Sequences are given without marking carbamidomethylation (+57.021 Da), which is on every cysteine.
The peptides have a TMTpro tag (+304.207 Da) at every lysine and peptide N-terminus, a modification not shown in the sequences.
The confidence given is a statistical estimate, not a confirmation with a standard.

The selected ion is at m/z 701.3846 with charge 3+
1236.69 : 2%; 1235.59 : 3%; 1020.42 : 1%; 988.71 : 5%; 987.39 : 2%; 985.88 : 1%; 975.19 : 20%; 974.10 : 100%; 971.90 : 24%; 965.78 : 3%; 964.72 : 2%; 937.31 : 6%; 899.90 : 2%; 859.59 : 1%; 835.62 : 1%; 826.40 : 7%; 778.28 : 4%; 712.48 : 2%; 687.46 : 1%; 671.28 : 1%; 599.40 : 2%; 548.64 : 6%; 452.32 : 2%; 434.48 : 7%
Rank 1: FFLFCSEYRPK (0.90)
Mods: only the fixed ones; Elemental formula: C88[13C]14H150N18[15N]4O23S; Calculated mass: 2101.1316 Da; Bonds covered: 5 of 10; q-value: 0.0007; Observed mass: 2101.132 Da; Cleavage: one end was not made by the enzyme
Peak annotations: b1 = 452.32; b2 = 599.40; b3 = 712.48; b4 = 859.59; b7 = 1235.59; b7 iso1 = 1236.69

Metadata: Organism of origin: Mus musculus. Sample details: material: retina; mixed conditions: nine mouse strains at 4, 12 and 18 months, both sexes, plus pooled carrier channel. Digestion of the proteins employed trypsin. Acquisition: CID on Orbitrap Eclipse. Fragment m/z values are accurate only to about 0.5.